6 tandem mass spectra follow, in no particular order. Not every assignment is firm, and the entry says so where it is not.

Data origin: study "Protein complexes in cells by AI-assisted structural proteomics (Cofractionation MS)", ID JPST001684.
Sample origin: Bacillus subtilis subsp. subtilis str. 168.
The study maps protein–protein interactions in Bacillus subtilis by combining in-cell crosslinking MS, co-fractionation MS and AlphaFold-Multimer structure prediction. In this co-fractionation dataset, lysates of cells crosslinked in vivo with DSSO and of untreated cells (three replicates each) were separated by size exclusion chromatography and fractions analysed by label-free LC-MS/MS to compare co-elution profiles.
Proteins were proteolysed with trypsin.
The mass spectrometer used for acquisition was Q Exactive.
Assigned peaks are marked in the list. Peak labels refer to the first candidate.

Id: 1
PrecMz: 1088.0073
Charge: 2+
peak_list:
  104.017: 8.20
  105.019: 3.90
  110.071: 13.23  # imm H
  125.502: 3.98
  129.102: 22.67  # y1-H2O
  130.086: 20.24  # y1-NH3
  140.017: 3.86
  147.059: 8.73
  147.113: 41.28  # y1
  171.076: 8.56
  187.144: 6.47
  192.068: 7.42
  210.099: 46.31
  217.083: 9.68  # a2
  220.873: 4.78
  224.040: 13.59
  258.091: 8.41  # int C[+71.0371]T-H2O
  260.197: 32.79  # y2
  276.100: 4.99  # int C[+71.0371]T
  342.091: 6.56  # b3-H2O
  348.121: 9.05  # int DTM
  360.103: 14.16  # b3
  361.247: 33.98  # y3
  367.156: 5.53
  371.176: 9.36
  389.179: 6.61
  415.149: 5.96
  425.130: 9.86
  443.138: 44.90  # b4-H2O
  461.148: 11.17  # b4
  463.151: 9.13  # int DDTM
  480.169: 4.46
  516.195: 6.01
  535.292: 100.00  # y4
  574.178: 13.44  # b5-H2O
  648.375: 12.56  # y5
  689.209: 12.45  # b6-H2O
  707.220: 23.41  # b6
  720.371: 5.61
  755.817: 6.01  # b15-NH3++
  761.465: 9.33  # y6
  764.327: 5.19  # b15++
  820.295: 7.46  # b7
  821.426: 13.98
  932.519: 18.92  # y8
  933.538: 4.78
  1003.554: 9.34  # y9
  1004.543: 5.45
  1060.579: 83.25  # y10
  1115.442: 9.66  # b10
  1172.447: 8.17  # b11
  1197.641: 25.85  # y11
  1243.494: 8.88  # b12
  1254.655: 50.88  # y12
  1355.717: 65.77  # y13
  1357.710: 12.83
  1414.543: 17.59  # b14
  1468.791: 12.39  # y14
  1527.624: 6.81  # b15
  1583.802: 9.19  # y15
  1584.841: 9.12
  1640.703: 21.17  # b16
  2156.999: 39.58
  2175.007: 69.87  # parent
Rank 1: EDDTMDITGHGAGNLIC[+71.0371]TLK (very likely, 90%)
Protein match: Uncharacterized protein YqjE (yqjE, P54542); Protein's organism: Bacillus subtilis

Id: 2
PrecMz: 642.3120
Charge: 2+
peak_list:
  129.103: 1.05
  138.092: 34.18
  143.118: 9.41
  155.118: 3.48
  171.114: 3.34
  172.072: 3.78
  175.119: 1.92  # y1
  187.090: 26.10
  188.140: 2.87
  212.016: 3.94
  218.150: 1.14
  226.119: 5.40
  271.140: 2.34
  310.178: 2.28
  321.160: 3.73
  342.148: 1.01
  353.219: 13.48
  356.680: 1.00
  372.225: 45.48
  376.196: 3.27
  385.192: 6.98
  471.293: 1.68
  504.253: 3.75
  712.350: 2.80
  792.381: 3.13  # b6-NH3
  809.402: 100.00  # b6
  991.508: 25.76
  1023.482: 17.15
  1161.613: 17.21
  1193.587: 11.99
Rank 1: KYQM(+15.99)NKEGNR (toss-up, 60%); alternatively none of these (toss-up, 40%)

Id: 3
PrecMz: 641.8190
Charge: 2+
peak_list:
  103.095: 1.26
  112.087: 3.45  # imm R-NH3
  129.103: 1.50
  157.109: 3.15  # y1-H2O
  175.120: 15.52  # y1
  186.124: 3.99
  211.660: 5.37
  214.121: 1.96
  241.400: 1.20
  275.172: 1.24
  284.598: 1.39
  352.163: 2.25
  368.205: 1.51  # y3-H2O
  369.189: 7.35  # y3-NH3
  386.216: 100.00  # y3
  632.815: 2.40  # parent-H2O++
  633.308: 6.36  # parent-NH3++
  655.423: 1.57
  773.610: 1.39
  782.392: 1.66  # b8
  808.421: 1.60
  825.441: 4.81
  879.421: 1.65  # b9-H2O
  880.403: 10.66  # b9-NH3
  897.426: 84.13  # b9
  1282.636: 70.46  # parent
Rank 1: RPGSMGPVDPNR (very likely, 90%)
Formula: C52H87N19O17S; Bonds covered: 3 of 11; Protein match: Large ribosomal subunit protein uL3 (rplC, P42920); Protein's organism: Bacillus subtilis

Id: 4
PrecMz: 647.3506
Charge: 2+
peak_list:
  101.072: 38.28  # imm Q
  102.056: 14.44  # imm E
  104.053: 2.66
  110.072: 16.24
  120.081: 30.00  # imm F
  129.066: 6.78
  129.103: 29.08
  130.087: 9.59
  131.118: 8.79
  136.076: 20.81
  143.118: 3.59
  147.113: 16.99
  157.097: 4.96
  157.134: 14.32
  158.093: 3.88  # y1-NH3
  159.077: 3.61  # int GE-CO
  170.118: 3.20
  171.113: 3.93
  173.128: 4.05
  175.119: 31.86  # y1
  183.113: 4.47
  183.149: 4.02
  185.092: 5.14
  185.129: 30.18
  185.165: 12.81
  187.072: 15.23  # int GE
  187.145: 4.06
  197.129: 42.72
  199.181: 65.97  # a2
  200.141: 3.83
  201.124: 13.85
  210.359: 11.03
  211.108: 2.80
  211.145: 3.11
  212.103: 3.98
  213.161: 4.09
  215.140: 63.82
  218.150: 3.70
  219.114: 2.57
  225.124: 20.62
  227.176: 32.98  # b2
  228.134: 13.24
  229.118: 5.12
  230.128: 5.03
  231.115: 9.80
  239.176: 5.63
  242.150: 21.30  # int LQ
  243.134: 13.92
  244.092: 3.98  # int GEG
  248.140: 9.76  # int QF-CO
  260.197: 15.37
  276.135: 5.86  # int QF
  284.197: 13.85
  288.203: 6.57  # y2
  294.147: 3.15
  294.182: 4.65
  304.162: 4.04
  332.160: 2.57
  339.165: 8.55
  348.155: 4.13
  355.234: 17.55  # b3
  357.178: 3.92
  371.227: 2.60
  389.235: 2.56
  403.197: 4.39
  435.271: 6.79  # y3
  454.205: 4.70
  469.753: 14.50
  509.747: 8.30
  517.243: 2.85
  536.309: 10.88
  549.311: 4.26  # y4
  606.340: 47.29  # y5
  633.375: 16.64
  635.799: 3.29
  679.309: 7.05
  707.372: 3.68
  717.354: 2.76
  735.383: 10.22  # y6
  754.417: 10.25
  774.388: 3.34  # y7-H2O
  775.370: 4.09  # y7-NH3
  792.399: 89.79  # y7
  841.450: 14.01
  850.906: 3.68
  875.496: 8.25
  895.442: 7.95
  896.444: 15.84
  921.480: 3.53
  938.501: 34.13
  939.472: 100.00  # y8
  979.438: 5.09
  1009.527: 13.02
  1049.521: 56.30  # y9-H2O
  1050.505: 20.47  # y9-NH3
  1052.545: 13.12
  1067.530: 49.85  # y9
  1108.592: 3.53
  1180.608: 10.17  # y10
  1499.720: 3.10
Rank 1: ILQFGEGNFLR (near certain, 99%)
Formula: C60H92N16O16; Bonds covered: 10 of 10; Protein match: Altronate oxidoreductase (uxaB, O34354); Protein's organism: Bacillus subtilis

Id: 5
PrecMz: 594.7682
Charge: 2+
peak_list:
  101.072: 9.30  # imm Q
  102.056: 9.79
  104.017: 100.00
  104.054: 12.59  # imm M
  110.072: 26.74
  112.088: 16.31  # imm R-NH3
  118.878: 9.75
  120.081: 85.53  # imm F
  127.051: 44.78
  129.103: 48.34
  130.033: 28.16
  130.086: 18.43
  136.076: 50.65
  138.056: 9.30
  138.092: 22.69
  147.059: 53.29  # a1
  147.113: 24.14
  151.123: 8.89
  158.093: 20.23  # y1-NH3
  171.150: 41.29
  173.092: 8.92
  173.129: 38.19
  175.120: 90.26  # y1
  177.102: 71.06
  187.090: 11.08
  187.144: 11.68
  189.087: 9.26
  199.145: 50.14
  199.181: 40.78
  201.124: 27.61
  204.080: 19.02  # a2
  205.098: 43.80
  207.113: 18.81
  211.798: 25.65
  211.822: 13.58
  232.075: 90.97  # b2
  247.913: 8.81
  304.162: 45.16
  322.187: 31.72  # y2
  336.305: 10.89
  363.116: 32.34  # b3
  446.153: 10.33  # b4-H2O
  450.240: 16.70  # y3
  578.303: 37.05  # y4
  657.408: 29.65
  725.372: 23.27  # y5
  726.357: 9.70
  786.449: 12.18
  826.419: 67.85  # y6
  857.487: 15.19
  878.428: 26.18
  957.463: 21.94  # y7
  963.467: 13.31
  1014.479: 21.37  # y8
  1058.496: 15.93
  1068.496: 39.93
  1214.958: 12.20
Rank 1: C[+71.0371]GMTFQQFR (very likely, 90%)
Protein match: Protein-arginine kinase activator protein (mcsA, P37569); Protein's organism: Bacillus subtilis

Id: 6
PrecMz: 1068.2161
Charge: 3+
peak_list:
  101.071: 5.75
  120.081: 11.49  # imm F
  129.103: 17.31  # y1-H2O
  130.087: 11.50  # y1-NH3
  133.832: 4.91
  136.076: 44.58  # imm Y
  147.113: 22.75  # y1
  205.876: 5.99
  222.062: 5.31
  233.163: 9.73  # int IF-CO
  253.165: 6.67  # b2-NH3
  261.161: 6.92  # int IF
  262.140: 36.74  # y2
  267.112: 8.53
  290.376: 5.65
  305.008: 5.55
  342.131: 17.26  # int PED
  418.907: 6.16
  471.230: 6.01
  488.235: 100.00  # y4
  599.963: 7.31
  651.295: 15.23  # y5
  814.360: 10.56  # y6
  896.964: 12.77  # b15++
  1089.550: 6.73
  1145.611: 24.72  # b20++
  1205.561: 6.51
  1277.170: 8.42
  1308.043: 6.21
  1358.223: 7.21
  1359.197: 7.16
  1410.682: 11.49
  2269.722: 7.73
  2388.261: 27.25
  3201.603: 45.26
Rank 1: IRDIFSGVIYDREIDELAALVYYPEDK (very likely, 90%)
Formula: C147H224N34O46; Bonds covered: 7 of 26; Protein match: Fructose-1,6-bisphosphatase class 3 (fbp, Q45597); Protein's organism: Bacillus subtilis